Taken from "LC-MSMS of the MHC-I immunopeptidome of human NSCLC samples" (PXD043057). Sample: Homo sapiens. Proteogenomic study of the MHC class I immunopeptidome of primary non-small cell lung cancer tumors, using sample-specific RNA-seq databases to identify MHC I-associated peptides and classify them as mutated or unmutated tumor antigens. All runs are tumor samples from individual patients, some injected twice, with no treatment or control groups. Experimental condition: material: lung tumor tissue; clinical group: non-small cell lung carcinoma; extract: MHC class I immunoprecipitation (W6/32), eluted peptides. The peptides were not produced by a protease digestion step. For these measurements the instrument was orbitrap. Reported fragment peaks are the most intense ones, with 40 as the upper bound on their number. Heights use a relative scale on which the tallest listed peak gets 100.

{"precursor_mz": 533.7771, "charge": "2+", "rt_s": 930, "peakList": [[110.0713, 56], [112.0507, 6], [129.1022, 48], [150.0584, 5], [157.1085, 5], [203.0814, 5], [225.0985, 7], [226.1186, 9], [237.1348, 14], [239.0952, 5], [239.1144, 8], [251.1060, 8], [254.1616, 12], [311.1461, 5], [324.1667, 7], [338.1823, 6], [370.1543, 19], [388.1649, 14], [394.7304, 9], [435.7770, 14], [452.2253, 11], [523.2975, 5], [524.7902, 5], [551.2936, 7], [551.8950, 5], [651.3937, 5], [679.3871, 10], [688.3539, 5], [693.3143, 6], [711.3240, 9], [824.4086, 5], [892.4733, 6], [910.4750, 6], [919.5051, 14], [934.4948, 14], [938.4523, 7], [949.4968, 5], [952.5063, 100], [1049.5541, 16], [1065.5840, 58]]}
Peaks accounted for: none made
Best hit: no confident match